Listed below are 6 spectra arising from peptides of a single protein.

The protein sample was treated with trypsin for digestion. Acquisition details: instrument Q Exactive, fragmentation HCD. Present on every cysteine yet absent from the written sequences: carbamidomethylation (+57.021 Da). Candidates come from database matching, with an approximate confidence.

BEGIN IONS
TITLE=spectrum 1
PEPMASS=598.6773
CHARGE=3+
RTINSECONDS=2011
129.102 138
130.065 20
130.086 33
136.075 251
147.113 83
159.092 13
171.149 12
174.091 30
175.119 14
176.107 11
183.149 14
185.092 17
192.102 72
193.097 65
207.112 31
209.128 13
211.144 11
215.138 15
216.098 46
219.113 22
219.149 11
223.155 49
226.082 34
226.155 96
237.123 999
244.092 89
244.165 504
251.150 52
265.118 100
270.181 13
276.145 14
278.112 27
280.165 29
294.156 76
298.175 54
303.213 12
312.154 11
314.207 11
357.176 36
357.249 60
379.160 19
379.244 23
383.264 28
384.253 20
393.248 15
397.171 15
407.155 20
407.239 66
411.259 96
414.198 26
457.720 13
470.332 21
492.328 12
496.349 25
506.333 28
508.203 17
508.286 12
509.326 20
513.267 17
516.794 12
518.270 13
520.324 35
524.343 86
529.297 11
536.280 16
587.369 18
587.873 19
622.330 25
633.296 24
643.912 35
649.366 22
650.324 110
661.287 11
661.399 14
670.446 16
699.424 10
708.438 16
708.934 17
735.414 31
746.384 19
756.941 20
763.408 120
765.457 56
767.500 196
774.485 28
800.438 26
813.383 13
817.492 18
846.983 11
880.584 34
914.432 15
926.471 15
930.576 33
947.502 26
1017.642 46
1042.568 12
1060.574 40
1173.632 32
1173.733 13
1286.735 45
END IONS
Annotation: a2 237.123, y2 244.165, immonium Y 136.075, y7 767.500, y1-H2O 129.102, b2 265.118, y2-H2O 226.155, internal-IPSI 411.259, internal-NE 244.092, internal-PSILL 524.343, y1 147.113, internal-GVH 294.156, internal-IGVH 407.239, y3 357.249, y14++ 765.457, internal-IPS 298.175, internal-HI 251.150, internal-HI-CO 223.155, internal-NE-CO 216.098, y9 1017.642, internal-NEI 357.176, y12++ 643.912, y8 880.584, internal-NE-H2O 226.082, y1-NH3 130.086, internal-IPS-H2O 280.165, internal-YN 278.112, internal-NEIG 414.198, y4 470.332, y7++ 384.253, internal-YNE 407.155, y14-NH3++ 756.941, y9++ 509.326, y11++ isotope 587.873, b3 379.160, y11++ 587.369, internal-PS 185.092, b4 508.203, y13++ isotope 708.934, y6 670.446, y13++ 708.438, b8 914.432, internal-IP-CO 183.149, b8++ 457.720, internal-IGV 270.181, y11 1173.733, y15++ 846.983, internal-IP 211.144, b6-NH3 661.287, internal-SIL 314.207, y13-H2O++ 699.424
Candidate: TYNEIGVHIPSILLPK
Est. probability: 99%

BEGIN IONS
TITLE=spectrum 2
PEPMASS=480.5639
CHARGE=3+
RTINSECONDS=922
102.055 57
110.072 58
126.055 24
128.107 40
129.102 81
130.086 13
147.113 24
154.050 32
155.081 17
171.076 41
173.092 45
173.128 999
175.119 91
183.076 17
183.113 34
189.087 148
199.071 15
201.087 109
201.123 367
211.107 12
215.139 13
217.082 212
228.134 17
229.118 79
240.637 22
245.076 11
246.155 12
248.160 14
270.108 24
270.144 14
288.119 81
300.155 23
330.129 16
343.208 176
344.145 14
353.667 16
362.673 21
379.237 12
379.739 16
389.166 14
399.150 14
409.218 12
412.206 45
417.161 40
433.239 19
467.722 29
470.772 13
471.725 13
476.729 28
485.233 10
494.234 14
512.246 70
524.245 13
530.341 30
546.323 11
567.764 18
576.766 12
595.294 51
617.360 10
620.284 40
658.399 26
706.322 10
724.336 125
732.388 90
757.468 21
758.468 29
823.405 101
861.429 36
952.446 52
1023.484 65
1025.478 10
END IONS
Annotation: a2 173.128, b2 201.123, internal-SE 217.082, y3 343.208, internal-SE-CO 189.087, y6 724.336, internal-EA 201.087, y7 823.405, y1 175.119, internal-SEA 288.119, internal-EV 229.118, y9++ 512.246, y9 1023.484, immonium H 110.072, immonium E 102.055, y8 952.446, y5 595.294, y7++ 412.206, internal-EA-CO 173.092, internal-SEAE 417.161, y11++ 620.284, b2-H2O 183.113, y8-H2O++ 467.722, y8++ 476.729, internal-SEA-H2O 270.108, internal-AEV 300.155, y4++ 240.637, y6++ 362.673, y10-H2O++ 567.764, internal-EA-H2O 183.076, y6-H2O++ 353.667, internal-EAE 330.129, internal-SE-H2O 199.071, internal-VED 344.145, b3-H2O 270.144, internal-EV-H2O 211.107, y2 246.155, y10++ 576.766, internal-ED 245.076, y6-H2O 706.322
Candidate: SLSEAEVEDHPAR
Est. probability: 99%

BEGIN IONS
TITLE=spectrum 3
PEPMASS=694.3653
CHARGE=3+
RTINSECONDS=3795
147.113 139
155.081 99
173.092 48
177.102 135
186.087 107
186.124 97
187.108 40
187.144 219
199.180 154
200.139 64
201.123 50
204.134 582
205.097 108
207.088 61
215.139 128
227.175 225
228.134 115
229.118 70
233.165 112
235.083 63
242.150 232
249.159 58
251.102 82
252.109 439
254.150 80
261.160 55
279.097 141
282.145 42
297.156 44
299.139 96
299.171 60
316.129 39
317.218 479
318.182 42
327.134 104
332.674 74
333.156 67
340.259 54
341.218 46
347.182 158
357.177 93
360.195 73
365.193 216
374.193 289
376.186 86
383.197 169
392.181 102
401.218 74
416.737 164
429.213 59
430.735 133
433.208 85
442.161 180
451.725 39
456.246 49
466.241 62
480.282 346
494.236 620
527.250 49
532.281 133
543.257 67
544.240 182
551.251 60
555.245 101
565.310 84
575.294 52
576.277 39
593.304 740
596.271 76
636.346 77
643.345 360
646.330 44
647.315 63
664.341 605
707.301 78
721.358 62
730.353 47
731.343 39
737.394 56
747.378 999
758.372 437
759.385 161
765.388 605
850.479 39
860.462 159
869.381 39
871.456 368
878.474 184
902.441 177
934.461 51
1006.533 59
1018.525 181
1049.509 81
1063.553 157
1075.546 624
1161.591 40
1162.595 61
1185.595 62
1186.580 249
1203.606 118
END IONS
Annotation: b7-H2O 747.378, b5 593.304, y9 1075.546, b4 494.236, b6 664.341, b7 765.388, y2 204.134, y3 317.218, b2 252.109, y6 758.372, y7 871.456, y5 643.345, y4 480.282, b7-H2O++ 374.193, y10-NH3 1186.580, internal-LQ 242.150, internal-TL-CO 187.144, b3 365.193, b8 878.474, y8 1018.525, internal-DYY 442.161, b7++ 383.197, b8-H2O 860.462, b3-H2O 347.182, b10 1063.553, internal-DY 279.097, y1 147.113, internal-GF-CO 177.102, b10++ 532.281, b8-H2O++ 430.735, internal-TL 215.139, y10 1203.606, internal-NL 228.134, internal-FL-CO 233.165, internal-GF 205.097, internal-QG 186.087, internal-YY 327.134, internal-LDY 392.181, internal-LDYY 555.245, internal-AT-H2O 155.081, y2-H2O 186.124, internal-YY-CO 299.139, internal-NLE 357.177, internal-FLD 376.186, internal-GFLD 433.208, a5 565.310, internal-DY-CO 251.102, a6 636.346, b6++ 332.674, internal-EV 229.118, internal-QGF 333.156, internal-NL-CO 200.139, b6-NH3 647.315, b2-NH3 235.083, y10-H2O 1185.595, a4 466.241, internal-LQG 299.171, b9 1006.533, a7 737.394, internal-FL 261.160, b5-H2O 575.294, internal-EV-CO 201.123, internal-NLEV 456.246, internal-AT 173.092, b6-H2O 646.330, b5++ 297.156, internal-GFL 318.182, y2-NH3 187.108, a8 850.479, b5-NH3 576.277
Candidate: HNLEVATLQGFLDYYLGK
Est. probability: 99%

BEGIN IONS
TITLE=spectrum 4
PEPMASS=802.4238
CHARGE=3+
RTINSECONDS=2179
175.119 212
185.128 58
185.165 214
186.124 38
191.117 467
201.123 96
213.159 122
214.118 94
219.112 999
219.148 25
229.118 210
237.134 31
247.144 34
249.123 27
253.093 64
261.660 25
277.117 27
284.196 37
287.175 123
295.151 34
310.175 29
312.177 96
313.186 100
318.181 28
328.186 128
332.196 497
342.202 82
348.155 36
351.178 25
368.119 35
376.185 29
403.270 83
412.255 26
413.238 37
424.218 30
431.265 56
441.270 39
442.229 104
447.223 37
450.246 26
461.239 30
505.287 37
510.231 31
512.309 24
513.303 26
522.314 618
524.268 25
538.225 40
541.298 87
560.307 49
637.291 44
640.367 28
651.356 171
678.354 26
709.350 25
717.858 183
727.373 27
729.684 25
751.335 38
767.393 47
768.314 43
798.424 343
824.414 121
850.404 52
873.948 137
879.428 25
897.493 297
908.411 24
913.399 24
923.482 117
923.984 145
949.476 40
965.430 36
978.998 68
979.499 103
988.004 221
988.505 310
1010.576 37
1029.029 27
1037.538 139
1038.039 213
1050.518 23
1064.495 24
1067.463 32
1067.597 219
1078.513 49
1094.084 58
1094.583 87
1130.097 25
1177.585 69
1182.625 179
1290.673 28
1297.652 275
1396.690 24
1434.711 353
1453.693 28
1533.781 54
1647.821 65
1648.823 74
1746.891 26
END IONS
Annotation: b2 219.112, y4 522.314, b3 332.196, a2 191.117, y12 1434.711, y6 798.424, y17++ isotope 988.505, y7 897.493, y11 1297.652, y17++ 988.004, y9 1067.597, internal-LV-CO 185.165, y18++ isotope 1038.039, y1 175.119, internal-VE 229.118, y12++ 717.858, y10 1182.625, y5 651.356, y16++ isotope 923.984, y18++ 1037.538, y15++ 873.948, internal-VEV 328.186, internal-LV 213.159, y14++ 824.414, y16++ 923.482, internal-EVVN 442.229, y17-NH3++ 979.499, internal-VVN 313.186, internal-VE-CO 201.123, y2 312.177, internal-VN 214.118, y19++ isotope 1094.583, a4 403.270, internal-LVE 342.202, y14 isotope 1648.823, y17-H2O++ 978.998, y14 1647.821, internal-HD 253.093, internal-AL 185.128, y19++ 1094.084, b4 431.265, y13 1533.781, b5 560.307, y13++ 767.393, internal-LVEV 441.270, internal-VN-CO 186.124, internal-ALVE 413.238, y8 1010.576, internal-ALV 284.196, y4-NH3 505.287, internal-HDD 368.119, internal-VF 247.144, y2-NH3 295.151, internal-VH 237.134, internal-VFE 376.185, internal-VEV-H2O 310.175, internal-FE-CO 249.123, internal-FE 277.117, y18-NH3++ 1029.029, y15 1746.891, internal-VNVH 450.246, internal-VVNV 412.255, y4++ 261.660, internal-NVH 351.178, internal-VF-CO 219.148, y12-NH3++ 709.350
Candidate: FALVEVVNVHDDGIVFEPIHR
Est. probability: 99%

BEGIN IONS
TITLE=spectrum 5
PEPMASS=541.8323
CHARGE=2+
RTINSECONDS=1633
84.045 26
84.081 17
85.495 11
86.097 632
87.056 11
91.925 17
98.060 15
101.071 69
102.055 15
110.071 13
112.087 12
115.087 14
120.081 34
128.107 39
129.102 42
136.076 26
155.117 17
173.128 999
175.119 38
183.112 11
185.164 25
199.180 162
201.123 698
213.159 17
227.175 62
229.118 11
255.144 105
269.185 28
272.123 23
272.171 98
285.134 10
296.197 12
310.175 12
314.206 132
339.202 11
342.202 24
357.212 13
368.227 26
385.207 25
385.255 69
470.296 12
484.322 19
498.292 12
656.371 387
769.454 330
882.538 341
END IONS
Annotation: a2 173.128, b2 201.123, immonium L/I 86.097, y6 656.371, y8 882.538, y7 769.454, internal-IL-CO 199.180, b3 314.206, y2-NH3 255.144, y2 272.171, y3 385.255, internal-IL 227.175, y1 175.119, y3-NH3 368.227, internal-LDGV 385.207, internal-VI-CO 185.164, internal-ILD 342.202, internal-DGV 272.123, y4 484.322, internal-VI 213.159, immonium R-NH3 112.087, b3-H2O 296.197, b2-H2O 183.112, internal-LD 229.118
Candidate: TVILDGVLPR
Est. probability: 99%

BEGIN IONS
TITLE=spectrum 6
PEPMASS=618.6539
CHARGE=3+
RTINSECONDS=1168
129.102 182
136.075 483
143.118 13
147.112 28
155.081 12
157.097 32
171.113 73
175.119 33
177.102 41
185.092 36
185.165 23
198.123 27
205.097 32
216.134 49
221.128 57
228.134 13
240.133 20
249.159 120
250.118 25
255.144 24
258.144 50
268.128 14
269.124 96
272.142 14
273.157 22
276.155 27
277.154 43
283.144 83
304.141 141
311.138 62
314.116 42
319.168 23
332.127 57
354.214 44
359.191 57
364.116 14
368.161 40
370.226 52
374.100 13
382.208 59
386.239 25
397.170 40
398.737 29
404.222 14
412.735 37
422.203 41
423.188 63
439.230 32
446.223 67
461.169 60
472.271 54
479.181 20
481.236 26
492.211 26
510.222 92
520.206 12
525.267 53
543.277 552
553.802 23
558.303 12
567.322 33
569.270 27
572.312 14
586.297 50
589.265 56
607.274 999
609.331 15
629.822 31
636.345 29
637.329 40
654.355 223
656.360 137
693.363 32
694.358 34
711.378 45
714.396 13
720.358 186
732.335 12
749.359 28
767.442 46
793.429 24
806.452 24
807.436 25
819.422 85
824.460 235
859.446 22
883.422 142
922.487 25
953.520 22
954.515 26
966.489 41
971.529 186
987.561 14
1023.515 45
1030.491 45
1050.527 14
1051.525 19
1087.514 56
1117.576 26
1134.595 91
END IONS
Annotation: y5 607.274, y5-CH4SO 543.277, immonium Y 136.075, b9 824.460, b7 654.355, y6 720.358, b10 971.529, y1-H2O 129.102, y7 883.422, y5++ 304.141, y6-CH4SO 656.360, internal-YL-CO 249.159, internal-PGN 269.124, y4 510.222, b11 1134.595, y7-CH4SO 819.422, internal-FY-CO 283.144, b2 171.113, y4-CH4SO 446.223, y3 423.188, internal-FY 311.138, internal-PSM[Oxidation]E 461.169, internal-PGNI 382.208, internal-PSM[Oxidation] 332.127, y3-CH4SO 359.191, y9 1087.514, y5-H2O 589.265, internal-PGNIGF 586.297, b3 258.144, internal-SK 216.134, b8 767.442, y8 1030.491, y9-CH4SO 1023.515, internal-YL 277.154, internal-PSM[Oxidation]-H2O 314.116, y8-CH4SO 966.489, internal-GF-CO 177.102, internal-GFY 368.161, b7-NH3 637.329, b9++ 412.735, internal-PS 185.092, internal-PGNIG 439.230, internal-GF 205.097, internal-PS-CO 157.097, b7-H2O 636.345, y1 147.112, internal-SK-H2O 198.123, y2 276.155, b10-H2O isotope 954.515, b11-NH3 1117.576, y4-H2O 492.211, b4 386.239, b9-NH3 807.436, b9-H2O 806.452, internal-GSK-H2O 255.144, b7-NH3++ 319.168, b10-H2O 953.520, internal-GSK 273.157, b3-H2O 240.133, internal-SM[Oxidation]E 364.116, y5-CH4SO++ 272.142, b9-NH3++ 404.222, internal-NI 228.134, a2 143.118, internal-PG 155.081
Candidate: LGSKPGNIGFYLPSM[Oxidation]EK
Est. probability: 99%

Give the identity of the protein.
Uncharacterized conserved protein UCP033563 (Cthe_3196, A3DKB2, Acetivibrio thermocellus).

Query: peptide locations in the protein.
TYNEIGVHIPSILLPK (6-21), SLSEAEVEDHPAR (263-275), FALVEVVNVHDDGIVFEPIHR (276-296), HNLEVATLQGFLDYYLGK (364-381), LGSKPGNIGFYLPSMEK (399-415), TVILDGVLPR (421-430).

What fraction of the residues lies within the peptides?
95 of 453 amino acid residues (21%).